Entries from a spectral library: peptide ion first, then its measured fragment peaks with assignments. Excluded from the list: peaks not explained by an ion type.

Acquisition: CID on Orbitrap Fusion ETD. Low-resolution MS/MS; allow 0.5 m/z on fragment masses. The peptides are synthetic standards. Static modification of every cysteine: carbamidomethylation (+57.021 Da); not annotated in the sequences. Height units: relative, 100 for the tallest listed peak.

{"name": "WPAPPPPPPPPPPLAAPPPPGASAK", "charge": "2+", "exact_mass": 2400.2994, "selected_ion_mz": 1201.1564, "mz": [609.47,627.32,636.13,684.62,724.41,732.87,781.66,803.42,821.47,830.22,878.67,892.47,893.48,927.29,975.77,1024.31,1059.79,1367.75,1368.78,1464.77,1465.86,1509.79,1561.82,1580.85,1581.86,1658.86,1755.99,1853.94], "y": [2.6,10.3,11.1,20.0,8.0,35.7,52.0,3.4,47.1,100.0,60.4,5.1,2.8,100.0,47.7,56.6,16.3,3.4,3.2,4.4,4.5,3.3,4.1,30.0,28.6,5.1,4.4,3.5], "ion": ["y7-H2O","y7","y14++","y15++","y8","y16++","y17++","y9-H2O","y9","y18++","y19++","y10","y10 iso1","y20++","y21++","y22++","y23++","y15","y15 iso1","y16","y16 iso1","b15","y17","b16","b16 iso1","y18","y19","b19-H2O"]}
Probability correct: 99%

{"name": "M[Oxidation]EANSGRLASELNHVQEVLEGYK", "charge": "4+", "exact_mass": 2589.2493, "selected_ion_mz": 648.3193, "mz": [509.71,638.77,681.48,748.49,772.12,822.77,965.48], "y": [15.3,30.9,14.6,42.3,100.0,20.2,17.4], "ion": ["b14+++","b12++","y18+++","y20+++","y21+++","y14++","y8"]}
Probability correct: 98%